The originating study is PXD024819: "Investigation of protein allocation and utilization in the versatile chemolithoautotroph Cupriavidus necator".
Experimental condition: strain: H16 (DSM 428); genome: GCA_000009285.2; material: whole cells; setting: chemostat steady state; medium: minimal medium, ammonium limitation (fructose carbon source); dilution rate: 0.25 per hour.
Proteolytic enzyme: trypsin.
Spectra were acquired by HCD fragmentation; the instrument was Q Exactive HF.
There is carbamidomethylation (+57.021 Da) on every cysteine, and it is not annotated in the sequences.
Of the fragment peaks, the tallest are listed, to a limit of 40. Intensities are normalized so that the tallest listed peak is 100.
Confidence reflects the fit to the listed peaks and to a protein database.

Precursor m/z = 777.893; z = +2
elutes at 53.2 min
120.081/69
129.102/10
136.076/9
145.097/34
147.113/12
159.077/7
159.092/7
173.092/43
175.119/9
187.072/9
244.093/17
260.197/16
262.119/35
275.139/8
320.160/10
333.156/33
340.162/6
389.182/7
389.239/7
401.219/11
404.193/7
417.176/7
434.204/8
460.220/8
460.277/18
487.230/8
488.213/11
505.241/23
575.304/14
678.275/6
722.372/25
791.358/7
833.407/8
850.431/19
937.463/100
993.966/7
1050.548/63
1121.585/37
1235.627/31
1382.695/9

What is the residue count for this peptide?
14 residues in total.

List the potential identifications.
TAFNALSQFDAELK (99%)

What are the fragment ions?
y1 +K at 147.113 | y2 +L at 260.197 | y3 +E at 389.239 | y4 +A at 460.277 | y5 +D at 575.304 | y6 +F at 722.372 | y7 +Q at 850.431 | y8 +S at 937.463 | y9 +L at 1050.548 | y10 +A at 1121.585 | y11 +N at 1235.627 | y12 +F at 1382.695 | b2 +TA at 173.092 | b3 +F at 320.160 | b4 +N at 434.204 | b5 +A at 505.241 | b8 +LSQ at 833.407 | y1-H2O at 129.102 | b4-NH3 at 417.176 | b5-H2O at 487.230 | b5-NH3 at 488.213 | a2 at 145.097 | int. DA-CO at 159.077 | int. DA at 187.072 | int. FN at 262.119 | int. AFN at 333.156 | int. AFNA at 404.193 | F immonium at 120.081

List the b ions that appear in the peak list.
b2, b3, b4, b5 and b8.